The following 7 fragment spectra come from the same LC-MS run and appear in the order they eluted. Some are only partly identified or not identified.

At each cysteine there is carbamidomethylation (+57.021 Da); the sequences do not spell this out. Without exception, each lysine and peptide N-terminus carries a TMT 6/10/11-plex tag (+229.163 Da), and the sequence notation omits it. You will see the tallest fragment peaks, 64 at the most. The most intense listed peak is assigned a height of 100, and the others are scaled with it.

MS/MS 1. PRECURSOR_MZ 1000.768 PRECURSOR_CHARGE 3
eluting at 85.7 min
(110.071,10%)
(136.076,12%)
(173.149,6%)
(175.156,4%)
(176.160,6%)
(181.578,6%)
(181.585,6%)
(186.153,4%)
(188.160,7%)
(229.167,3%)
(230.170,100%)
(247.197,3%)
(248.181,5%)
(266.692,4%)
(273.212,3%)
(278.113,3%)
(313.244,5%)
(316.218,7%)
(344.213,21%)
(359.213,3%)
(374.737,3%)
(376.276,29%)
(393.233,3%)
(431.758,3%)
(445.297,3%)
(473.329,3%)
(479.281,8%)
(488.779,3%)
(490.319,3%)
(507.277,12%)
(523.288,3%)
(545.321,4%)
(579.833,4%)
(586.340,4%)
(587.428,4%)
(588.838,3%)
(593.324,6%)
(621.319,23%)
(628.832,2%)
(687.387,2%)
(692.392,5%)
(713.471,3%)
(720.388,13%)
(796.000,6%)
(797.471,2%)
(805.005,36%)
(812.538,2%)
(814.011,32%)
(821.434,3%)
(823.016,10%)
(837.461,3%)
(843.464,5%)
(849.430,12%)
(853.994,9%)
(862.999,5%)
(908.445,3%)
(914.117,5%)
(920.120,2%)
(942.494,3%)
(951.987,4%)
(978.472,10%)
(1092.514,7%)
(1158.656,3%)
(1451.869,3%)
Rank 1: NYNVEENM(ox)EY(ph)DSLNNFS(ph)RK
Match confidence: 75%
Also possible: NYNVEENM(ox)EYDS(ph)LNNFS(ph)RK (25%)
Ions assigned (top candidate):
(110.071,10%) (unassigned)
(136.076,12%) (immonium Y)
(173.149,6%) (unassigned)
(175.156,4%) (unassigned)
(176.160,6%) (unassigned)
(181.578,6%) (unassigned)
(181.585,6%) (unassigned)
(186.153,4%) (unassigned)
(188.160,7%) (unassigned)
(229.167,3%) (unassigned)
(230.170,100%) (tag ion)
(247.197,3%) (unassigned)
(248.181,5%) (unassigned)
(266.692,4%) (y2 2+)
(273.212,3%) (unassigned)
(278.113,3%) (unassigned)
(313.244,5%) (unassigned)
(316.218,7%) (a1)
(344.213,21%) (b1)
(359.213,3%) (unassigned)
(374.737,3%) (y4-H3PO4 2+)
(376.276,29%) (y1)
(393.233,3%) (unassigned)
(431.758,3%) (y5-H3PO4 2+)
(445.297,3%) (unassigned)
(473.329,3%) (unassigned)
(479.281,8%) (a2)
(488.779,3%) (y6-H3PO4 2+)
(490.319,3%) (unassigned)
(507.277,12%) (b2)
(523.288,3%) (unassigned)
(545.321,4%) (y7-H3PO4 2+)
(579.833,4%) (unassigned)
(586.340,4%) (unassigned)
(587.428,4%) (unassigned)
(588.838,3%) (y8-H3PO4 2+)
(593.324,6%) (a3)
(621.319,23%) (b3)
(628.832,2%) (unassigned)
(687.387,2%) (unassigned)
(692.392,5%) (a4)
(713.471,3%) (unassigned)
(720.388,13%) (b4)
(796.000,6%) (unassigned)
(797.471,2%) (unassigned)
(805.005,36%) (unassigned)
(812.538,2%) (unassigned)
(814.011,32%) (unassigned)
(821.434,3%) (a5)
(823.016,10%) (unassigned)
(837.461,3%) (unassigned)
(843.464,5%) (unassigned)
(849.430,12%) (b5)
(853.994,9%) (unassigned)
(862.999,5%) (unassigned)
(908.445,3%) (unassigned)
(914.117,5%) (unassigned)
(920.120,2%) (unassigned)
(942.494,3%) (unassigned)
(951.987,4%) (unassigned)
(978.472,10%) (b6)
(1092.514,7%) (b7)
(1158.656,3%) (unassigned)
(1451.869,3%) (unassigned)

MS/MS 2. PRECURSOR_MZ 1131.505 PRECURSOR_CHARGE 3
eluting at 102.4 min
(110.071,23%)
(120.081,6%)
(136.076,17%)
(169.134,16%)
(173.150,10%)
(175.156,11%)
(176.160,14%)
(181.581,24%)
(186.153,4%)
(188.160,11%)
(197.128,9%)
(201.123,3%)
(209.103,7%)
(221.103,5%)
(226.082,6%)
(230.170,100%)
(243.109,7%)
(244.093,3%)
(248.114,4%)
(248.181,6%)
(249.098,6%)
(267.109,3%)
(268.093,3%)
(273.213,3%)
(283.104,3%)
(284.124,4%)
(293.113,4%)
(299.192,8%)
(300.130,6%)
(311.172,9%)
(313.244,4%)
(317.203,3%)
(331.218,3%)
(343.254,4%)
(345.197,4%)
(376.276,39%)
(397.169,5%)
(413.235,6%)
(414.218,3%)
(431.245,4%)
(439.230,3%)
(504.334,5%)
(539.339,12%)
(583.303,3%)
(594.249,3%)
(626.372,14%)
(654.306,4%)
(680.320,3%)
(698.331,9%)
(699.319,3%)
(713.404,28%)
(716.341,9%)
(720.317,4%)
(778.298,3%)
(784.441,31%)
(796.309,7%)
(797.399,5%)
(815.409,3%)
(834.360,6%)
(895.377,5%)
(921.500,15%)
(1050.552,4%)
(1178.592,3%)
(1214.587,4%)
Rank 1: SNT(ph)SDVLS(ph)SEPVNQGFYEQHASSYK
Match confidence: 15%
Also possible: SNT(ph)SDVLSS(ph)EPVNQGFYEQHASSYK (15%); S(ph)NTSDVLS(ph)SEPVNQGFYEQHASSYK (10%); S(ph)NTSDVLSS(ph)EPVNQGFYEQHASSYK (10%)
Ions assigned (top candidate):
(110.071,23%) (immonium H)
(120.081,6%) (immonium F)
(136.076,17%) (immonium Y)
(169.134,16%) (unassigned)
(173.150,10%) (unassigned)
(175.156,11%) (unassigned)
(176.160,14%) (unassigned)
(181.581,24%) (unassigned)
(186.153,4%) (unassigned)
(188.160,11%) (unassigned)
(197.128,9%) (unassigned)
(201.123,3%) (unassigned)
(209.103,7%) (unassigned)
(221.103,5%) (unassigned)
(226.082,6%) (unassigned)
(230.170,100%) (tag ion)
(243.109,7%) (unassigned)
(244.093,3%) (unassigned)
(248.114,4%) (unassigned)
(248.181,6%) (unassigned)
(249.098,6%) (unassigned)
(267.109,3%) (unassigned)
(268.093,3%) (unassigned)
(273.213,3%) (unassigned)
(283.104,3%) (unassigned)
(284.124,4%) (unassigned)
(293.113,4%) (unassigned)
(299.192,8%) (unassigned)
(300.130,6%) (internal-NQG)
(311.172,9%) (internal-PVN)
(313.244,4%) (unassigned)
(317.203,3%) (b1)
(331.218,3%) (unassigned)
(343.254,4%) (unassigned)
(345.197,4%) (unassigned)
(376.276,39%) (y1)
(397.169,5%) (unassigned)
(413.235,6%) (b2-H2O)
(414.218,3%) (b2-NH3)
(431.245,4%) (b2)
(439.230,3%) (internal-PVNQ)
(504.334,5%) (unassigned)
(539.339,12%) (y2)
(583.303,3%) (unassigned)
(594.249,3%) (b3-H2O)
(626.372,14%) (y3)
(654.306,4%) (unassigned)
(680.320,3%) (unassigned)
(698.331,9%) (unassigned)
(699.319,3%) (unassigned)
(713.404,28%) (y4)
(716.341,9%) (b5-H3PO4)
(720.317,4%) (unassigned)
(778.298,3%) (unassigned)
(784.441,31%) (y5)
(796.309,7%) (b5-H2O)
(797.399,5%) (unassigned)
(815.409,3%) (b6-H3PO4)
(834.360,6%) (unassigned)
(895.377,5%) (b6-H2O)
(921.500,15%) (y6)
(1050.552,4%) (unassigned)
(1178.592,3%) (y8)
(1214.587,4%) (unassigned)

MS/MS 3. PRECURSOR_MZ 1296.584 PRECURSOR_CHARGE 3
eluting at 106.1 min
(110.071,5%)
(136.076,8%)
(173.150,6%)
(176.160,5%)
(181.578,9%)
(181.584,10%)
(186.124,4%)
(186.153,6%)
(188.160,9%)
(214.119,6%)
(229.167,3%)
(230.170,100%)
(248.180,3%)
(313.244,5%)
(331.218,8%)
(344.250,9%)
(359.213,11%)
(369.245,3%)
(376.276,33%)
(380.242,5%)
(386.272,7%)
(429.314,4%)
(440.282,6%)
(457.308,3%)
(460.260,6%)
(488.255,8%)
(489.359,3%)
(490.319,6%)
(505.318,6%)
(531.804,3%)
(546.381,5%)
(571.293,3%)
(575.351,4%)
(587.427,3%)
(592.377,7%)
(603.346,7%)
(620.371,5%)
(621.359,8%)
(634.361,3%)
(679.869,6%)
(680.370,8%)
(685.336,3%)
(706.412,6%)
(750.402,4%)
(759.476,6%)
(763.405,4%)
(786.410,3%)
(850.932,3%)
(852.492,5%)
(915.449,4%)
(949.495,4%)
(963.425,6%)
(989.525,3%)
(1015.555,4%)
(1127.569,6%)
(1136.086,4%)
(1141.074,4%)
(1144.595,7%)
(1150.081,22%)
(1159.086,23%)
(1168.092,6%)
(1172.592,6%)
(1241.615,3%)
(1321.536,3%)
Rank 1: EEM(ox)NY(ph)DENDNRYILLESQDIENECGLK
Match confidence: 55%
Also possible: EEM(ox)NYDENDNRYILLES(ph)QDIENECGLK (15%); EEM(ox)NYDENDNRY(ph)ILLESQDIENECGLK (15%)
Ions assigned (top candidate):
(110.071,5%) (unassigned)
(136.076,8%) (immonium Y)
(173.150,6%) (unassigned)
(176.160,5%) (unassigned)
(181.578,9%) (unassigned)
(181.584,10%) (unassigned)
(186.124,4%) (unassigned)
(186.153,6%) (unassigned)
(188.160,9%) (unassigned)
(214.119,6%) (unassigned)
(229.167,3%) (unassigned)
(230.170,100%) (tag ion)
(248.180,3%) (unassigned)
(313.244,5%) (unassigned)
(331.218,8%) (a1)
(344.250,9%) (unassigned)
(359.213,11%) (b1)
(369.245,3%) (unassigned)
(376.276,33%) (y1)
(380.242,5%) (unassigned)
(386.272,7%) (unassigned)
(429.314,4%) (unassigned)
(440.282,6%) (unassigned)
(457.308,3%) (unassigned)
(460.260,6%) (a2)
(488.255,8%) (b2)
(489.359,3%) (y2)
(490.319,6%) (unassigned)
(505.318,6%) (unassigned)
(531.804,3%) (unassigned)
(546.381,5%) (y3)
(571.293,3%) (b3-CH4SO)
(575.351,4%) (unassigned)
(587.427,3%) (unassigned)
(592.377,7%) (unassigned)
(603.346,7%) (unassigned)
(620.371,5%) (unassigned)
(621.359,8%) (unassigned)
(634.361,3%) (unassigned)
(679.869,6%) (unassigned)
(680.370,8%) (unassigned)
(685.336,3%) (b4-CH4SO)
(706.412,6%) (y4)
(750.402,4%) (unassigned)
(759.476,6%) (unassigned)
(763.405,4%) (unassigned)
(786.410,3%) (unassigned)
(850.932,3%) (unassigned)
(852.492,5%) (unassigned)
(915.449,4%) (unassigned)
(949.495,4%) (y6)
(963.425,6%) (unassigned)
(989.525,3%) (unassigned)
(1015.555,4%) (unassigned)
(1127.569,6%) (unassigned)
(1136.086,4%) (unassigned)
(1141.074,4%) (unassigned)
(1144.595,7%) (unassigned)
(1150.081,22%) (unassigned)
(1159.086,23%) (unassigned)
(1168.092,6%) (unassigned)
(1172.592,6%) (unassigned)
(1241.615,3%) (unassigned)
(1321.536,3%) (unassigned)

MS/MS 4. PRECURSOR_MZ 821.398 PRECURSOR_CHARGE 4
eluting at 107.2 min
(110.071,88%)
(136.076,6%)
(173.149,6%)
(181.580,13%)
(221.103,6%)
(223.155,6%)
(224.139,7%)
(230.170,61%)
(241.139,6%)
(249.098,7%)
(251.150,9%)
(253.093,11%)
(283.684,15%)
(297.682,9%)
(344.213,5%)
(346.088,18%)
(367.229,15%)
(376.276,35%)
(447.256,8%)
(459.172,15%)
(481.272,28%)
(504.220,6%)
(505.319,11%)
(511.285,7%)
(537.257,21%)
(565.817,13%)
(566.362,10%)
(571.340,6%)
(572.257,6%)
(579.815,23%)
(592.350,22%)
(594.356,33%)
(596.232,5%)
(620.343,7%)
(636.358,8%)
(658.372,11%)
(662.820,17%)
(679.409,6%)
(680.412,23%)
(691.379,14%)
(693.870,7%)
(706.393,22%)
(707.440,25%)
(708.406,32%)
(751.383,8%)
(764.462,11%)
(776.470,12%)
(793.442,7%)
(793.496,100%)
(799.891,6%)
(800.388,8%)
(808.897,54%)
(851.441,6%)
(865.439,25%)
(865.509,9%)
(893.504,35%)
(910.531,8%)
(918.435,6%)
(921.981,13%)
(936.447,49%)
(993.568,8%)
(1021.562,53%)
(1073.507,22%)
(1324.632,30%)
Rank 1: HNIIGEQHLDDDLLSS(ph)IHDDNSEK
Match confidence: 50%
Also possible: HNIIGEQHLDDDLLS(ph)SIHDDNSEK (50%)
Ions assigned (top candidate):
(110.071,88%) (immonium H)
(136.076,6%) (unassigned)
(173.149,6%) (unassigned)
(181.580,13%) (unassigned)
(221.103,6%) (unassigned)
(223.155,6%) (internal-HL-CO)
(224.139,7%) (unassigned)
(230.170,61%) (tag ion)
(241.139,6%) (b2 2+)
(249.098,7%) (unassigned)
(251.150,9%) (internal-HL)
(253.093,11%) (internal-HD)
(283.684,15%) (unassigned)
(297.682,9%) (b3 2+)
(344.213,5%) (unassigned)
(346.088,18%) (internal-DDD)
(367.229,15%) (b1)
(376.276,35%) (y1)
(447.256,8%) (b6 2+)
(459.172,15%) (internal-LDDD)
(481.272,28%) (b2)
(504.220,6%) (unassigned)
(505.319,11%) (y2)
(511.285,7%) (b7 2+)
(537.257,21%) (y7 2+)
(565.817,13%) (unassigned)
(566.362,10%) (a3)
(571.340,6%) (unassigned)
(572.257,6%) (unassigned)
(579.815,23%) (b8 2+)
(592.350,22%) (y3)
(594.356,33%) (b3)
(596.232,5%) (unassigned)
(620.343,7%) (unassigned)
(636.358,8%) (b9 2+)
(658.372,11%) (unassigned)
(662.820,17%) (unassigned)
(679.409,6%) (unassigned)
(680.412,23%) (unassigned)
(691.379,14%) (unassigned)
(693.870,7%) (b10 2+)
(706.393,22%) (y4)
(707.440,25%) (b4)
(708.406,32%) (unassigned)
(751.383,8%) (b11 2+)
(764.462,11%) (b5)
(776.470,12%) (unassigned)
(793.442,7%) (unassigned)
(793.496,100%) (unassigned)
(799.891,6%) (b12-H2O 2+)
(800.388,8%) (b12-NH3 2+)
(808.897,54%) (b12 2+)
(851.441,6%) (unassigned)
(865.439,25%) (b13 2+)
(865.509,9%) (a6)
(893.504,35%) (b6)
(910.531,8%) (unassigned)
(918.435,6%) (y6-H2O)
(921.981,13%) (b14 2+)
(936.447,49%) (y6)
(993.568,8%) (a7)
(1021.562,53%) (b7)
(1073.507,22%) (y7)
(1324.632,30%) (unassigned)

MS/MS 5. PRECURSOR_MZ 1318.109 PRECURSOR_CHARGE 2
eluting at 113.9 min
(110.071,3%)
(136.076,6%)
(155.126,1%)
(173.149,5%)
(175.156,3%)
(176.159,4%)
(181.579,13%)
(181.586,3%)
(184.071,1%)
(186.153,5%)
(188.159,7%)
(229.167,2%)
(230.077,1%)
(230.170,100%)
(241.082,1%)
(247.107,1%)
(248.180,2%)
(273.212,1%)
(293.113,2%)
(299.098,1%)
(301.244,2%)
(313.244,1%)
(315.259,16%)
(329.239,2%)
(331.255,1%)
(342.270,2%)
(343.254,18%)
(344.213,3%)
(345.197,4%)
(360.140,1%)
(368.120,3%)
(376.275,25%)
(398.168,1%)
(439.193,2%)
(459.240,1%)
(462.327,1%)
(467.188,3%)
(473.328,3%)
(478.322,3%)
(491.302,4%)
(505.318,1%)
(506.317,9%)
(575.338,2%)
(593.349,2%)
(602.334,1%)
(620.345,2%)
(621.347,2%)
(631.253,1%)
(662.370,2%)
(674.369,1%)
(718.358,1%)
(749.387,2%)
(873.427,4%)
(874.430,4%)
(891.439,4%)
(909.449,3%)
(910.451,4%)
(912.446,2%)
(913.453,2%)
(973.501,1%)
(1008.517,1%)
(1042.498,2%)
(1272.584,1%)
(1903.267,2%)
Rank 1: IYSSNDVY(ph)LTEEYEEDK
Match confidence: 85%
Also possible: IYSSNDVYLT(ph)EEYEEDK (10%)
Ions assigned (top candidate):
(110.071,3%) (unassigned)
(136.076,6%) (immonium Y)
(155.126,1%) (unassigned)
(173.149,5%) (unassigned)
(175.156,3%) (unassigned)
(176.159,4%) (unassigned)
(181.579,13%) (unassigned)
(181.586,3%) (unassigned)
(184.071,1%) (unassigned)
(186.153,5%) (unassigned)
(188.159,7%) (unassigned)
(229.167,2%) (unassigned)
(230.077,1%) (unassigned)
(230.170,100%) (tag ion)
(241.082,1%) (unassigned)
(247.107,1%) (unassigned)
(248.180,2%) (unassigned)
(273.212,1%) (unassigned)
(293.113,2%) (unassigned)
(299.098,1%) (unassigned)
(301.244,2%) (unassigned)
(313.244,1%) (unassigned)
(315.259,16%) (a1)
(329.239,2%) (unassigned)
(331.255,1%) (unassigned)
(342.270,2%) (unassigned)
(343.254,18%) (b1)
(344.213,3%) (unassigned)
(345.197,4%) (unassigned)
(360.140,1%) (internal-TEE)
(368.120,3%) (unassigned)
(376.275,25%) (y1)
(398.168,1%) (unassigned)
(439.193,2%) (unassigned)
(459.240,1%) (unassigned)
(462.327,1%) (unassigned)
(467.188,3%) (unassigned)
(473.328,3%) (unassigned)
(478.322,3%) (a2)
(491.302,4%) (y2)
(505.318,1%) (unassigned)
(506.317,9%) (b2)
(575.338,2%) (b3-H2O)
(593.349,2%) (b3)
(602.334,1%) (y3-H2O)
(620.345,2%) (y3)
(621.347,2%) (unassigned)
(631.253,1%) (unassigned)
(662.370,2%) (b4-H2O)
(674.369,1%) (unassigned)
(718.358,1%) (unassigned)
(749.387,2%) (y4)
(873.427,4%) (unassigned)
(874.430,4%) (unassigned)
(891.439,4%) (b6-H2O)
(909.449,3%) (b6)
(910.451,4%) (unassigned)
(912.446,2%) (y5)
(913.453,2%) (y5 isotope)
(973.501,1%) (unassigned)
(1008.517,1%) (b7)
(1042.498,2%) (unassigned)
(1272.584,1%) (unassigned)
(1903.267,2%) (unassigned)

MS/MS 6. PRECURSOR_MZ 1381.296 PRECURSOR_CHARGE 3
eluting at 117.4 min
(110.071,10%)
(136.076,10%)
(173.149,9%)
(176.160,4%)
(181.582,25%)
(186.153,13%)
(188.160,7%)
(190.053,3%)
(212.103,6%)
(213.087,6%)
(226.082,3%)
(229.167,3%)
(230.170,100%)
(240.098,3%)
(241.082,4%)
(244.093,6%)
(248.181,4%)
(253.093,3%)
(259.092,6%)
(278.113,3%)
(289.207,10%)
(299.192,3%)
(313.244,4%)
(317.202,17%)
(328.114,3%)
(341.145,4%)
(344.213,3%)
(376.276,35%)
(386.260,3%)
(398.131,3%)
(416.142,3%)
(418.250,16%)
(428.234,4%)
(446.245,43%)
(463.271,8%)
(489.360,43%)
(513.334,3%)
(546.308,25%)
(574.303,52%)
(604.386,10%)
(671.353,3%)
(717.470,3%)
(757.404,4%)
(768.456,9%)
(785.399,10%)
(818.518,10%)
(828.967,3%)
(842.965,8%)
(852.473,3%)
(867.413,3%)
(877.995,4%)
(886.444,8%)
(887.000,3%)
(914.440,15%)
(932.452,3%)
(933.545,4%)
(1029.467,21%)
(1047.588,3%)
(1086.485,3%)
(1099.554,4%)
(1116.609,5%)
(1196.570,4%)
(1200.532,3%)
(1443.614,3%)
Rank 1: SEQPNENGNENYMIDDLPS(ph)NKS(ph)NDTLDIK
Match confidence: 50%
Also possible: SEQPNENGNENY(ph)MIDDLPSNKS(ph)NDTLDIK (45%)
Ions assigned (top candidate):
(110.071,10%) (unassigned)
(136.076,10%) (immonium Y)
(173.149,9%) (unassigned)
(176.160,4%) (unassigned)
(181.582,25%) (unassigned)
(186.153,13%) (unassigned)
(188.160,7%) (unassigned)
(190.053,3%) (unassigned)
(212.103,6%) (internal-PN)
(213.087,6%) (unassigned)
(226.082,3%) (internal-NE-H2O)
(229.167,3%) (unassigned)
(230.170,100%) (tag ion)
(240.098,3%) (unassigned)
(241.082,4%) (unassigned)
(244.093,6%) (internal-NE)
(248.181,4%) (unassigned)
(253.093,3%) (unassigned)
(259.092,6%) (unassigned)
(278.113,3%) (internal-NY)
(289.207,10%) (a1)
(299.192,3%) (unassigned)
(313.244,4%) (unassigned)
(317.202,17%) (b1)
(328.114,3%) (unassigned)
(341.145,4%) (internal-PNE)
(344.213,3%) (unassigned)
(376.276,35%) (y1)
(386.260,3%) (unassigned)
(398.131,3%) (unassigned)
(416.142,3%) (unassigned)
(418.250,16%) (a2)
(428.234,4%) (b2-H2O)
(446.245,43%) (b2)
(463.271,8%) (unassigned)
(489.360,43%) (y2)
(513.334,3%) (unassigned)
(546.308,25%) (a3)
(574.303,52%) (b3)
(604.386,10%) (y3)
(671.353,3%) (b4)
(717.470,3%) (y4)
(757.404,4%) (a5)
(768.456,9%) (unassigned)
(785.399,10%) (b5)
(818.518,10%) (y5)
(828.967,3%) (unassigned)
(842.965,8%) (unassigned)
(852.473,3%) (unassigned)
(867.413,3%) (unassigned)
(877.995,4%) (unassigned)
(886.444,8%) (a6)
(887.000,3%) (unassigned)
(914.440,15%) (b6)
(932.452,3%) (unassigned)
(933.545,4%) (y6)
(1029.467,21%) (unassigned)
(1047.588,3%) (y7)
(1086.485,3%) (unassigned)
(1099.554,4%) (unassigned)
(1116.609,5%) (y8-H3PO4)
(1196.570,4%) (y8-H2O)
(1200.532,3%) (unassigned)
(1443.614,3%) (unassigned)

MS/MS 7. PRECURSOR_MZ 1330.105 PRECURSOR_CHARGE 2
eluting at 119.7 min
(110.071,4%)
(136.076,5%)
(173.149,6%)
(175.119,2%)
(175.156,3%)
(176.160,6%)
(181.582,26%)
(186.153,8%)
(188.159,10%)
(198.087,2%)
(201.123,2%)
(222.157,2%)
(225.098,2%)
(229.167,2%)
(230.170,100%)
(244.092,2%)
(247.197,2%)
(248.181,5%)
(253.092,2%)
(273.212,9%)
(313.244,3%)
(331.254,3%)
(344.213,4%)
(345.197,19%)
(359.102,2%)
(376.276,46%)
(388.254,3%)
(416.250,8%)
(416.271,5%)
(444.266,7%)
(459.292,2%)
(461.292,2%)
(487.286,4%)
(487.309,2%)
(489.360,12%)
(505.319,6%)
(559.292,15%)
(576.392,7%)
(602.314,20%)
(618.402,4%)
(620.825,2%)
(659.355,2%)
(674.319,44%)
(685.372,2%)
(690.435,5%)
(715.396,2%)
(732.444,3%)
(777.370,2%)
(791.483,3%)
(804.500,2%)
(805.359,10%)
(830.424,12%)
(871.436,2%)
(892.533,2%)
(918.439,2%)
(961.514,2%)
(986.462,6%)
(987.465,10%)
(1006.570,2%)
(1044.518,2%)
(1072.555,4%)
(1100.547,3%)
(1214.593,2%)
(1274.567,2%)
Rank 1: DVDDMIS(ph)INSS(ph)SNTTNSIK
Match confidence: 35%
Also possible: DVDDMIS(ph)INSSS(ph)NTTNSIK (30%); DVDDMIS(ph)INS(ph)SSNTTNSIK (25%)
Ions assigned (top candidate):
(110.071,4%) (unassigned)
(136.076,5%) (unassigned)
(173.149,6%) (unassigned)
(175.119,2%) (unassigned)
(175.156,3%) (unassigned)
(176.160,6%) (unassigned)
(181.582,26%) (unassigned)
(186.153,8%) (unassigned)
(188.159,10%) (unassigned)
(198.087,2%) (unassigned)
(201.123,2%) (unassigned)
(222.157,2%) (unassigned)
(225.098,2%) (unassigned)
(229.167,2%) (unassigned)
(230.170,100%) (tag ion)
(244.092,2%) (unassigned)
(247.197,2%) (unassigned)
(248.181,5%) (unassigned)
(253.092,2%) (unassigned)
(273.212,9%) (unassigned)
(313.244,3%) (unassigned)
(331.254,3%) (unassigned)
(344.213,4%) (unassigned)
(345.197,19%) (b1)
(359.102,2%) (unassigned)
(376.276,46%) (y1)
(388.254,3%) (unassigned)
(416.250,8%) (unassigned)
(416.271,5%) (a2)
(444.266,7%) (b2)
(459.292,2%) (unassigned)
(461.292,2%) (unassigned)
(487.286,4%) (unassigned)
(487.309,2%) (unassigned)
(489.360,12%) (y2)
(505.319,6%) (unassigned)
(559.292,15%) (b3)
(576.392,7%) (y3)
(602.314,20%) (unassigned)
(618.402,4%) (unassigned)
(620.825,2%) (unassigned)
(659.355,2%) (unassigned)
(674.319,44%) (b4)
(685.372,2%) (unassigned)
(690.435,5%) (y4)
(715.396,2%) (unassigned)
(732.444,3%) (unassigned)
(777.370,2%) (a5)
(791.483,3%) (y5)
(804.500,2%) (unassigned)
(805.359,10%) (b5)
(830.424,12%) (unassigned)
(871.436,2%) (unassigned)
(892.533,2%) (y6)
(918.439,2%) (b6)
(961.514,2%) (unassigned)
(986.462,6%) (unassigned)
(987.465,10%) (b7-H3PO4)
(1006.570,2%) (y7)
(1044.518,2%) (unassigned)
(1072.555,4%) (unassigned)
(1100.547,3%) (b8-H3PO4)
(1214.593,2%) (b9-H3PO4)
(1274.567,2%) (unassigned)

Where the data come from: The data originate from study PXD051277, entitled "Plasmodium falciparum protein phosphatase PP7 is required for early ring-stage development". In terms of species, the sample is from Plasmodium falciparum 3D7. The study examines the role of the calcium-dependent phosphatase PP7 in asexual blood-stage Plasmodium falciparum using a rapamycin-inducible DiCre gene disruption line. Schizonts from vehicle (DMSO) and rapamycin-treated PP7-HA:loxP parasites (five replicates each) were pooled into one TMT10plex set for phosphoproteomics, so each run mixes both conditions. Experimental condition: strain: 3D7 DiCre PP7-HA:loxP; material: schizonts (saponin-lysed parasite pellet); medium: RPMI 1640 with Albumax II in human erythrocytes; extract: SMOAC phosphopeptide enrichment, basic reversed-phase fractionation; tmt channels: vehicle (DMSO) vs rapamycin-induced PP7 disruption, 5 each; fraction: fraction 4. enzyme=trypsin. Mass spectrometer: Orbitrap Eclipse. Fragmentation method: HCD.